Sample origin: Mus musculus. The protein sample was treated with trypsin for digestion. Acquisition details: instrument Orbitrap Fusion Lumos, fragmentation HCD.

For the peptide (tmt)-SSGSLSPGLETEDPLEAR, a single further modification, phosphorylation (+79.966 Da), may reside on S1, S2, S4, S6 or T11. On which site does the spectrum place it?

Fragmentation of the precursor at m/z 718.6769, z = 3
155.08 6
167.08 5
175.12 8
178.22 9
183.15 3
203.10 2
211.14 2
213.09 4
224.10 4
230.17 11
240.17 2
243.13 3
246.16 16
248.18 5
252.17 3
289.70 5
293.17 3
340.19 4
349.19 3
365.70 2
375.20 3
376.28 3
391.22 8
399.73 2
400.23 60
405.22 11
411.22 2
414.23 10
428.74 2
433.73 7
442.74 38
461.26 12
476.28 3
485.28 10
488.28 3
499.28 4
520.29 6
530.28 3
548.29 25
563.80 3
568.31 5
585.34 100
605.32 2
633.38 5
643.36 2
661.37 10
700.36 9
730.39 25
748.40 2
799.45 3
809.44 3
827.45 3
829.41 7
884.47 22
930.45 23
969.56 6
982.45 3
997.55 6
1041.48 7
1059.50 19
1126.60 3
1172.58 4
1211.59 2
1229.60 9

Modification at S6 explains b4 at 548.29 and b5 at 661.37; modification at S4 does not. The observation of b3 at 461.26, b4 at 548.29 and b5 at 661.37 is consistent with S6 and inconsistent with S2. Localization to S6 is in line with b3 at 461.26, b4 at 548.29 and b5 at 661.37; localization to S1 is not. The site of modification is S6; the peptide is (tmt)-SSGSLS(ph)PGLETEDPLEAR.

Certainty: 99%
Interpreted peaks:
  155.08 PG internal
  175.12 y1
  183.15 PL-CO internal
  211.14 PL internal
  213.09 DP internal
  230.17 whole tag
  243.13 LE internal
  246.16 y2
  293.17 y5++
  340.19 PLE internal
  375.20 y3
  411.22 PLEA internal
  461.26 b3
  488.28 y4
  520.29 a4
  530.28 b4-H2O
  548.29 b4
  568.31 y5-NH3
  585.34 y5
  633.38 a5
  643.36 b5-H2O
  661.37 b5
  700.36 y6
  730.39 b6-H3PO4
  827.45 b7-H3PO4
  829.41 y7
  884.47 b8-H3PO4
  930.45 y8
  982.45 b8
  997.55 b9-H3PO4
  1041.48 y9-H2O
  1059.50 y9
  1126.60 b10-H3PO4
  1172.58 y10
  1211.59 y11-H2O
  1229.60 y11